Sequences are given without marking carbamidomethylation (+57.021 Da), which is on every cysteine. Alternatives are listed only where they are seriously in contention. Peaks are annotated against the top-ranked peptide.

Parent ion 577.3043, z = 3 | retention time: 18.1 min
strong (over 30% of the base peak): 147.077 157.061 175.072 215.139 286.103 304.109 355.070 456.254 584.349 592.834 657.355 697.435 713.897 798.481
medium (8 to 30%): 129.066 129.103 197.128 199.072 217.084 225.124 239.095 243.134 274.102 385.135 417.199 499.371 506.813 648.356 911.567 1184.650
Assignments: 798.481 -> y7 | 657.355 -> y12 2+ | 456.254 -> y4 | 592.834 -> y11 2+ | 286.103 -> b3-H2O | 584.349 -> y5 | 713.897 -> y13 2+ | 147.077 -> a2 | 157.061 -> b2-H2O | 215.139 -> TI internal | 697.435 -> y6 | 304.109 -> b3 | 175.072 -> b2 | 243.134 -> EL internal | 197.128 -> TI-H2O internal | 648.356 -> y12-H2O 2+ | 911.567 -> y8 | 506.813 -> y9 2+ | 1184.650 -> y11 | 199.072 -> SE-H2O internal | 274.102 -> GDT internal | 217.084 -> SE internal | 417.199 -> b4 | 225.124 -> EL-H2O internal
Rank 1: SSELEGDTITLKPRPS
Confidence: confident, 99%
Formula: C73H124N20O28
Share of listed intensity explained: 90%
Protein: Serine/threonine-protein kinase MARK2 (MARK2, Q7KZI7)
Taxon: Homo sapiens
Measured neutral mass: 1728.891 Da

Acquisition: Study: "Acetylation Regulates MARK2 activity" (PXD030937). In terms of species, the sample is from Homo sapiens. Sample conditions: strain: 293A; material: immunopurified MARK2 gel band from transfected cells; genotype: MARK2-K82R (kinase inactive) overexpression. Peptides were generated by digestion with trypsin. The peptide ions were fragmented by HCD; the mass spectrometer was Q Exactive HF.